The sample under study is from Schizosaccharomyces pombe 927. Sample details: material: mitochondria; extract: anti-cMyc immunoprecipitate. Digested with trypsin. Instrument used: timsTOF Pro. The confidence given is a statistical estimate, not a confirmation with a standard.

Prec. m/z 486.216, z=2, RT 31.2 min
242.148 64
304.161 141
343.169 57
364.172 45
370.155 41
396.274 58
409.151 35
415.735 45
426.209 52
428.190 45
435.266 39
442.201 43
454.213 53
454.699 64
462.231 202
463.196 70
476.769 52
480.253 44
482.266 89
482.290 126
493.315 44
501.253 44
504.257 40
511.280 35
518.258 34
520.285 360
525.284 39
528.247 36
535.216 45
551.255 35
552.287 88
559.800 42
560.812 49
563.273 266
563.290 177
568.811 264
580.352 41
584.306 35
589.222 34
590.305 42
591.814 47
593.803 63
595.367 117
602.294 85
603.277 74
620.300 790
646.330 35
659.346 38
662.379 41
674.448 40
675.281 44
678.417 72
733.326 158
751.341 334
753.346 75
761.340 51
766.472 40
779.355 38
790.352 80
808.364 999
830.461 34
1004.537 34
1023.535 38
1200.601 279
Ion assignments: 304.161 = y2 +ER, 462.231 = y4 +SA, 563.273 = y5 +T, 620.300 = y6 +G, 751.341 = y7 +M, 808.364 = y8 +G, 409.151 = b4, 602.294 = y6-H2O, 603.277 = y6-NH3, 733.326 = y7-H2O, 790.352 = y8-H2O
Proposed peptide: YGMGTSAER
How sure: secure
Could also be: -
Formula: C39H62N12O15S; Theoretical neutral mass: 970.4178 Da; Share of listed intensity explained: 47%; Bond coverage: 6 of 8; From protein: Pyruvate dehydrogenase E1 component subunit alpha, mitochondrial (pda1, Q10489); Neutral mass: 970.417 Da; Residues whose order the peaks leave open: S6-A7, E8-R9